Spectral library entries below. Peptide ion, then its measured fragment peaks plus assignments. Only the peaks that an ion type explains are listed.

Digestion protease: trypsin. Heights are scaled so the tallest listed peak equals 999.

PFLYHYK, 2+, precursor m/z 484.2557
70.065 999 immonium P
84.081 118 immonium K-17
86.096 309 immonium L/I
110.071 126 immonium H
120.081 114 immonium F
129.102 125 y1-18
130.086 44 y1-17
136.076 112 immonium Y
147.113 51 y1
217.133 182 a2
245.128 70 b2
273.134 32 internal-YH-28
301.129 87 internal-YH
310.175 66 y2
358.212 28 b3
414.214 71 internal-LYH
447.235 74 y3
464.192 12 internal-YHY
561.283 15 internal-FLYH
610.298 29 y4
723.378 50 y5
870.457 47 y6
Estimated probability: 0.99